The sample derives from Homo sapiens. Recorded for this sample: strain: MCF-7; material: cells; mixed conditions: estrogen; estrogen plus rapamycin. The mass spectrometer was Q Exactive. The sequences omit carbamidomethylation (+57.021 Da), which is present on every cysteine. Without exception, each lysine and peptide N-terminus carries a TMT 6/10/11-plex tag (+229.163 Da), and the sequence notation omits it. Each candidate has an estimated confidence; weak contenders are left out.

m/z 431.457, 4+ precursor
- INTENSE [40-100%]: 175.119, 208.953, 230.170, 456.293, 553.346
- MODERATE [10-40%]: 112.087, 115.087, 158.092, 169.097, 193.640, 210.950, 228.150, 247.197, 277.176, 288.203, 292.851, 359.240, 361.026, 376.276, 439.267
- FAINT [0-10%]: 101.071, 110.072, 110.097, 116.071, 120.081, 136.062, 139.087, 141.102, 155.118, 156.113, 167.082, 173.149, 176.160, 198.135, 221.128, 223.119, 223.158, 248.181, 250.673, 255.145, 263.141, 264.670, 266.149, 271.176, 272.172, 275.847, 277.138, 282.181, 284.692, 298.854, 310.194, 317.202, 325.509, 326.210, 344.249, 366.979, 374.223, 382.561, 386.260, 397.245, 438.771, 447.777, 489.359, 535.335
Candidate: RS[+79.9663]LT[+79.9663]RS[+79.9663]PPAIR, probability 99%
Chemical formula: C61[13C]4H119N21[15N]O26P3
Theoretical neutral mass: 1721.7983 Da
Explained intensity: 55%
From protein: Serine/arginine repetitive matrix protein 2 (SRRM2, Q9UQ35)
Residues: 2066-2076
Organism: Homo sapiens
Residues whose order the peaks leave open: L3-S6
Marked peaks: imm. R-NH3 = 112.09; internal-PA-CO = 141.10; y1-NH3 = 158.09; internal-PA = 169.10; y1 = 175.12; b1²⁺ = 193.64; b2-H3PO4²⁺ = 228.15; tag ion = 230.17; internal-PPA = 266.15; y2-NH3 = 271.18; b2²⁺ = 277.14; y5²⁺ = 277.18; internal-PAI = 282.18; b3-H3PO4²⁺ = 284.69; y2 = 288.20; y3 = 359.24; y4-NH3 = 439.27; y4 = 456.29; y5 = 553.35